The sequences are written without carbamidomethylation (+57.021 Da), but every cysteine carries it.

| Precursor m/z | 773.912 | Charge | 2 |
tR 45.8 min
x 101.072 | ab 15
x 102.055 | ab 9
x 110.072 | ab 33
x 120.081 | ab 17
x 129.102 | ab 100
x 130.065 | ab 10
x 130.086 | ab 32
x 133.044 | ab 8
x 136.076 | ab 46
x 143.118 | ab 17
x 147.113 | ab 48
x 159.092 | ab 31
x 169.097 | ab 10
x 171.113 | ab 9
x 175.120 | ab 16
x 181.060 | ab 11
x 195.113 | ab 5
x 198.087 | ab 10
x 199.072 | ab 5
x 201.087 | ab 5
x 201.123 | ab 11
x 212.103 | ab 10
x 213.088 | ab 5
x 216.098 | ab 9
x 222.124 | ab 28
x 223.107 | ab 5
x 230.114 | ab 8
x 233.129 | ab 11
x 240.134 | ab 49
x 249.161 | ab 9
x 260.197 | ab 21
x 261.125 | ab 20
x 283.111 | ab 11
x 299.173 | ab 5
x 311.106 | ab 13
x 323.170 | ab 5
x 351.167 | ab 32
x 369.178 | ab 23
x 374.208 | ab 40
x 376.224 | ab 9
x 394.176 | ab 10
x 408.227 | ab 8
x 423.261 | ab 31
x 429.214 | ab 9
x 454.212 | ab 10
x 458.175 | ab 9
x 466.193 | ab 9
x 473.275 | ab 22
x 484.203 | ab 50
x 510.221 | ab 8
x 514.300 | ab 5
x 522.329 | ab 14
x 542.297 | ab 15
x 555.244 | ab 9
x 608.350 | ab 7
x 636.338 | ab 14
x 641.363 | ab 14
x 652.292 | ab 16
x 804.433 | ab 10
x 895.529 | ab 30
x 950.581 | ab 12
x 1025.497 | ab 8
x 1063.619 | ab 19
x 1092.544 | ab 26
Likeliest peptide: [Gln->pyro-Glu]-QKEDPAPYLVYLK (99%)
Modifications: cyclisation to pyroglutamate on the N-terminus | Share of listed intensity explained: 67% | Protein: Probable inactive serine protease 37 (PRSS37, A4D1T9) | Protein positions: 22-34
Ion assignments: 101.07 -> immonium Q | 102.06 -> immonium E | 129.10 -> y1-18 | 130.09 -> y1-17 | 136.08 -> immonium Y | 147.11 -> y1 | 169.10 -> internal PA | 213.09 -> internal DP | 222.12 -> b2-18 | 223.11 -> b2-17 | 233.13 -> internal PY-28 | 240.13 -> b2 | 260.20 -> y2 | 261.13 -> internal PY | 351.17 -> b3-18 | 369.18 -> b3 | 374.21 -> internal PYL | 376.22 -> internal YLV | 423.26 -> y3 | 429.21 -> internal PAPY | 466.19 -> b4-18 | 473.28 -> internal PYLV | 484.20 -> b4 | 522.33 -> y4 | 542.30 -> internal PAPYL | 636.34 -> internal PYLVY | 641.36 -> internal PAPYLV | 652.29 -> b6 | 895.53 -> y7 | 1025.50 -> b9 | 1063.62 -> y9

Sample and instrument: The biological material was derived from Homo sapiens. Experimental condition: material: ejaculated spermatozoa. Fragmentation type: HCD.